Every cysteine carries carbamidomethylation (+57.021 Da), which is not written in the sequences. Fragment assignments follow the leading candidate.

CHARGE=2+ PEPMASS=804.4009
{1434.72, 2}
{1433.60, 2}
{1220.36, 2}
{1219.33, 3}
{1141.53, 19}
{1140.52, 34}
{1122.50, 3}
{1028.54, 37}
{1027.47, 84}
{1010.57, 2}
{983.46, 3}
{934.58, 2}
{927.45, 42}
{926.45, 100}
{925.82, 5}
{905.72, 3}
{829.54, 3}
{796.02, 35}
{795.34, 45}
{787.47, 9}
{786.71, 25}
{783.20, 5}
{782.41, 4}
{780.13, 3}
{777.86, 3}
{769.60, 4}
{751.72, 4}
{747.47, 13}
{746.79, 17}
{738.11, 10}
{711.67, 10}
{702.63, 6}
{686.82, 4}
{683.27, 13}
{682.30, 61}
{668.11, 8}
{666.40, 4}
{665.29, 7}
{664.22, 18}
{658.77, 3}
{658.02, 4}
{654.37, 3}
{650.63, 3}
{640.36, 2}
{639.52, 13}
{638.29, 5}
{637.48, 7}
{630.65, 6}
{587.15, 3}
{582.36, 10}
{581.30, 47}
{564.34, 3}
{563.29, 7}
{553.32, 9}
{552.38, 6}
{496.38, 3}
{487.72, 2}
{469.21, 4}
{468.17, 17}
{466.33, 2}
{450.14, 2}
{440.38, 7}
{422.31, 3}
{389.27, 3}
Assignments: y7 = 926.45, y8 = 1027.47, b7 = 682.30, b6 = 581.30, p-H2O^2+ = 795.34, y7 iso1 = 927.45, y8 iso1 = 1028.54, y9 = 1140.52, y9 iso1 = 1141.53, b7-H2O = 664.22, b5 = 468.17, y13^2+ = 746.79, y10^2+ = 639.52, b7 iso1 = 683.27, y13-H2O^2+ = 738.11, y12^2+ = 711.67, b6 iso1 = 582.36, a6 = 553.32, b6-H2O = 563.29, b7-H2O iso1 = 665.29, y4 = 552.38, b5 iso1 = 469.21, a7 = 654.37, b6-H2O iso1 = 564.34, y9-H2O = 1122.50, y6 = 829.54, y3 = 389.27, b13 iso1 = 1434.72, b13 = 1433.60, y8-NH3 = 1010.57, b5-H2O = 450.14
Sequence: DASGHLTPYNYTLR
Certainty: 99%
Chemical formula: C71H106N20O23
Monoisotopic mass: 1606.7740 Da
Mass error: +8.3 ppm
Matched intensity: 77%
Bond coverage: 10 of 13
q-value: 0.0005
Observed mass: 1606.787 Da

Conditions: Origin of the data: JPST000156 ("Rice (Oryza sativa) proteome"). Species: Oryza sativa. Sample conditions: material: undifferentiated cultured cells; extract: tryptic digest; fraction: IEF fraction 5. Enzyme used for proteolysis: trypsin. Which instrument? LTQ Orbitrap. The fragment scans are low resolution (about ±0.5 m/z).